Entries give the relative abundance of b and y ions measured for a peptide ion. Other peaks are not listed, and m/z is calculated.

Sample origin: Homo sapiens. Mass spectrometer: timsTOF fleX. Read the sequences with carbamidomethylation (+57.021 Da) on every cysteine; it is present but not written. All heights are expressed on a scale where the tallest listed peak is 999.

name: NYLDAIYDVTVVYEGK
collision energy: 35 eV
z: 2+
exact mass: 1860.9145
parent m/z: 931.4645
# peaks
278.114 Th / 385 <b2>
391.198 Th / 999 <b3>
496.240 Th / 310 <y4>
506.225 Th / 472 <b4>
577.262 Th / 391 <b5>
595.309 Th / 317 <y5>
690.346 Th / 371 <b6>
795.425 Th / 283 <y7>
853.409 Th / 277 <b7>
894.493 Th / 331 <y8>
1009.520 Th / 580 <y9>
1067.504 Th / 216 <b9>
1172.583 Th / 338 <y10>
1285.667 Th / 304 <y11>
1366.689 Th / 61 <b12>

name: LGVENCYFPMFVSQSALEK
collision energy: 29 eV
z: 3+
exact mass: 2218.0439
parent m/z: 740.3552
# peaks
389.239 Th / 392 <y3>
547.309 Th / 434 <y5>
618.818 Th / 999 <y11 2+>
673.297 Th / 293 <b6>
675.367 Th / 152 <y6>
692.352 Th / 424 <y12 2+>
762.399 Th / 586 <y7>
773.884 Th / 863 <y13 2+>
836.361 Th / 361 <b7>
861.468 Th / 601 <y8>
910.921 Th / 261 <y15 2+>
983.429 Th / 534 <b8>
1008.536 Th / 476 <y9>
1139.577 Th / 309 <y10>
1211.522 Th / 188 <b10>
1236.629 Th / 58 <y11>
1358.591 Th / 146 <b11>

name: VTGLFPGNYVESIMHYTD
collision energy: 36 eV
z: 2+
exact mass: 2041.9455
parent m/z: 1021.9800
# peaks
371.229 Th / 480 <b4>
518.297 Th / 609 <b5>
535.215 Th / 999 <y4>
666.255 Th / 579 <y5>
786.414 Th / 609 <b8>
1048.546 Th / 110 <b10>
1094.482 Th / 300 <y9>
1264.621 Th / 90 <b12>
1525.663 Th / 440 <y13>
1672.731 Th / 310 <y14>

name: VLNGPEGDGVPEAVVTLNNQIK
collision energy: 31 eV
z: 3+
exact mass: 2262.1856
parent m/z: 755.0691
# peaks
260.197 Th / 481 <y2>
388.255 Th / 387 <y3>
415.740 Th / 146 <y7 2+>
465.274 Th / 759 <y8 2+>
502.298 Th / 226 <y4>
514.809 Th / 912 <y9 2+>
610.320 Th / 365 <b6>
616.341 Th / 66 <y5>
663.375 Th / 999 <y12 2+>
729.425 Th / 438 <y6>
782.368 Th / 460 <b8>
830.473 Th / 751 <y7>
839.389 Th / 182 <b9>
929.541 Th / 387 <y8>
938.458 Th / 270 <b10>
1028.610 Th / 554 <y9>
1099.647 Th / 438 <y10>
1164.553 Th / 350 <b12>
1235.590 Th / 190 <b13>
1334.659 Th / 860 <b14>

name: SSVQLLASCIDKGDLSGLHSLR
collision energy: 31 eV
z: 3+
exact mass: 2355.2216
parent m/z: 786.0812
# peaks
402.198 Th / 463 <b4>
515.282 Th / 456 <b5>
628.366 Th / 282 <b6>
682.399 Th / 166 <y6>
699.404 Th / 275 <b7>
737.864 Th / 739 <b14 2+>
769.432 Th / 87 <y7>
785.904 Th / 999 <y14 2+>
786.436 Th / 470 <b8>
794.406 Th / 724 <b15 2+>
829.420 Th / 572 <y15 2+>
864.939 Th / 253 <y16 2+>
921.481 Th / 579 <y17 2+>
991.504 Th / 572 <b19 2+>
1042.052 Th / 463 <y19 2+>

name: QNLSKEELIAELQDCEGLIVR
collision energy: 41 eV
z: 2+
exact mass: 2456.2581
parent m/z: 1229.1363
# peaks
387.271 Th / 999 <y3>
443.225 Th / 657 <b4>
942.489 Th / 263 <b8>
1055.573 Th / 670 <b9>
1202.620 Th / 276 <y10>